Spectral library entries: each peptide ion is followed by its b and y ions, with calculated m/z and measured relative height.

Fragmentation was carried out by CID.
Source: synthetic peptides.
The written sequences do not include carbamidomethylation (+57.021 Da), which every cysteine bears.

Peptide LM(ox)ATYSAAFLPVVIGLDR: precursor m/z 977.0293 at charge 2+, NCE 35
[332.164,1] = b3
[433.212,1] = b4
[460.251,10] = y4
[573.336,9] = y5
[596.275,2] = b5
[672.404,9] = y6
[754.344,4] = b7
[760.927,2] = y14++
[771.472,1] = y7
[811.451,1] = y15++
[825.381,7] = b8
[846.970,2] = y16++
[868.525,100] = y8
[920.487,2] = y17++
[981.609,14] = y9
[1085.534,21] = b10
[1128.678,42] = y10
[1182.586,1] = b11
[1199.715,33] = y11
[1270.752,14] = y12
[1281.655,2] = b12
[1357.784,19] = y13
[1380.723,3] = b13
[1493.807,3] = b14
[1520.847,6] = y14
[1621.895,2] = y15
[1692.932,3] = y16

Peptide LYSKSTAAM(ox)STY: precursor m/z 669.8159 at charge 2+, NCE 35
[277.155,22] = b2
[283.129,13] = y2
[364.187,8] = b3
[370.161,17] = y3
[485.239,12] = b9++
[488.226,8] = y9++
[492.282,10] = b4
[517.196,30] = y4
[528.755,4] = b10++
[531.742,9] = y10++
[579.314,52] = b5
[588.233,41] = y5
[613.274,10] = y11++
[659.271,8] = y6
[680.361,26] = b6
[751.398,61] = b7
[760.318,9] = y7
[822.436,62] = b8
[847.350,20] = y8
[969.471,95] = b9
[975.445,15] = y9
[1056.503,27] = b10
[1062.477,100] = y10
[1157.551,13] = b11
[1225.541,2] = y11

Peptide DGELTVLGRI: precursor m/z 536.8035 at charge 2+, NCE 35
[173.056,2] = b2
[288.203,5] = y2
[302.098,13] = b3
[345.224,69] = y3
[415.182,17] = b4
[450.779,1] = y8++
[458.309,52] = y4
[471.256,100] = b9++
[479.290,3] = y9++
[516.230,16] = b5
[557.377,31] = y5
[615.298,18] = b6
[658.425,38] = y6
[728.383,37] = b7
[771.509,17] = y7
[785.404,4] = b8
[941.505,22] = b9

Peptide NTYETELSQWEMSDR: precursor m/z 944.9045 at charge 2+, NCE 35
[290.146,2] = y2
[377.178,16] = y3
[379.161,3] = b3
[508.204,37] = b4
[609.251,4] = b5
[637.261,34] = y5
[738.294,12] = b6
[823.340,61] = y6
[837.359,25] = y13++
[851.378,25] = b7
[887.883,4] = y14++
[951.399,13] = y7
[1038.431,100] = y8
[1066.469,16] = b9
[1151.515,43] = y9
[1252.548,17] = b10
[1280.558,15] = y10
[1381.605,44] = y11
[1510.648,11] = y12
[1512.631,15] = b12
[1599.663,4] = b13
[1673.711,4] = y13
[1714.690,3] = b14

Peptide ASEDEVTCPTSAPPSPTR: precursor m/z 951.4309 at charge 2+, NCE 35
[373.219,2] = y3
[557.304,2] = y5
[631.257,4] = b6
[636.306,1] = y12++
[654.357,100] = y6
[725.394,10] = y7
[732.305,3] = b7
[812.426,5] = y8
[892.335,15] = b8
[913.474,2] = y9
[1010.527,43] = y10
[1090.436,3] = b10
[1170.557,18] = y11
[1177.468,4] = b11
[1248.505,50] = b12
[1271.605,23] = y12
[1345.558,1] = b13
[1370.673,5] = y13
[1529.642,4] = b15
[1727.743,1] = b17

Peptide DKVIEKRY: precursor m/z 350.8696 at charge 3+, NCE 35
[182.081,3] = y1
[233.642,21] = y3++
[244.129,4] = b2
[298.164,3] = y4++
[338.182,10] = y2
[343.198,6] = b3
[354.706,11] = y5++
[404.240,100] = y6++
[435.264,13] = b7++
[456.282,7] = b4
[466.277,20] = y3
[468.287,19] = y7++
[585.324,4] = b5
[595.320,14] = y4
[708.404,3] = y5

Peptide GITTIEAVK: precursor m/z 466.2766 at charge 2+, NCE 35
[147.113,8] = y1
[171.113,23] = b2
[272.160,15] = b3
[317.218,5] = y3
[373.208,5] = b4
[381.224,44] = y7++
[437.766,26] = y8++
[446.261,18] = y4
[486.292,8] = b5
[559.345,13] = y5
[615.335,3] = b6
[660.393,26] = y6
[686.372,3] = b7
[761.440,100] = y7
[785.440,18] = b8

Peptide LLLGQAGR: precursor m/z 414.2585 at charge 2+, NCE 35
[227.175,45] = b2
[232.140,3] = y2
[301.174,10] = y6++
[303.178,5] = y3
[340.259,12] = b3
[357.716,2] = y7++
[397.281,2] = b4
[431.236,4] = y4
[488.258,30] = y5
[525.340,2] = b5
[596.377,1] = b6
[601.342,100] = y6
[714.426,2] = y7

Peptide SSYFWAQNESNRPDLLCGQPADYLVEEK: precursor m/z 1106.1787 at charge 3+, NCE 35
[405.198,4] = y3
[485.203,3] = b4
[504.266,4] = y4
[532.269,3] = y9++
[617.350,4] = y5
[624.809,1] = y11++
[671.282,5] = b5
[704.824,2] = y12++
[735.823,2] = b12++
[742.320,5] = b6
[761.366,3] = y13++
[780.414,12] = y6
[784.350,5] = b13++
[817.908,2] = y14++
[841.863,2] = b14++
[870.378,3] = b7
[875.422,1] = y15++
[895.441,8] = y7
[898.405,9] = b15++
[923.948,27] = y16++
[954.947,13] = b16++
[966.478,5] = y8
[984.421,3] = b8
[1001.999,9] = y17++
[1034.963,14] = b17++
[1059.020,14] = y18++
[1063.531,100] = y9
[1113.464,2] = b9
[1127.503,15] = b19++
[1167.057,14] = y20++
[1176.029,2] = b20++
[1191.589,4] = y10
[1200.496,3] = b10
[1211.548,4] = b21++
[1224.079,32] = y21++
[1248.611,22] = y11
[1269.061,4] = b22++
[1288.108,24] = y22++
[1314.539,8] = b11
[1323.627,58] = y23++
[1350.593,6] = b23++
[1407.135,3] = b24++
[1408.641,29] = y12
[1416.667,34] = y24++
[1456.669,10] = b25++
[1470.640,18] = b12
[1490.201,5] = y25++
[1521.190,2] = b26++
[1521.725,11] = y13
[1571.732,2] = y26++
[1585.712,3] = b27++
[1634.809,4] = y14
[1682.719,2] = b14
[1795.803,3] = b15
[1846.889,2] = y16
[1908.887,5] = b16

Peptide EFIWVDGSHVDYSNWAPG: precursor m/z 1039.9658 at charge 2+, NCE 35
[576.282,1] = b4
[616.770,1] = y11++
[631.283,1] = y6
[675.350,2] = b5
[790.377,2] = b6
[794.347,2] = y7
[825.365,1] = b14++
[845.368,3] = y15++
[901.910,2] = y16++
[909.374,11] = y8
[918.405,20] = b15++
[934.430,1] = b8
[953.923,100] = b16++
[975.444,2] = y17++
[1002.450,2] = b17++
[1008.442,2] = y9
[1170.558,2] = b10
[1285.585,4] = b11
[1289.555,2] = y12
[1404.582,3] = y13
[1448.648,7] = b12
[1535.680,2] = b13
[1649.723,2] = b14
[1835.802,6] = b15
[1906.839,22] = b16

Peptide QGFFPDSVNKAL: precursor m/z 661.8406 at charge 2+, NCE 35
[316.192,6] = y6++
[331.234,3] = y3
[333.156,13] = b3
[422.232,7] = y8++
[445.277,9] = y4
[480.224,11] = b4
[495.766,7] = y9++
[544.345,6] = y5
[560.775,11] = b10++
[569.301,3] = y10++
[577.277,1] = b5
[596.293,100] = b11++
[597.811,5] = y11++
[631.377,12] = y6
[692.304,4] = b6
[746.404,5] = y7
[779.336,2] = b7
[843.457,63] = y8
[878.404,6] = b8
[990.525,15] = y9
[992.447,4] = b9
[1120.542,3] = b10
[1137.594,3] = y10
[1191.579,2] = b11
[1194.615,1] = y11

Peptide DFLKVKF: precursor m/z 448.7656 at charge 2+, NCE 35
[166.086,32] = y1
[261.176,2] = y4++
[263.103,48] = b2
[294.181,11] = y2
[317.718,9] = y5++
[366.226,3] = b6++
[376.187,16] = b3
[391.252,84] = y6++
[393.250,19] = y3
[504.282,12] = b4
[521.345,51] = y4
[603.350,28] = b5
[634.429,100] = y5
[731.445,27] = b6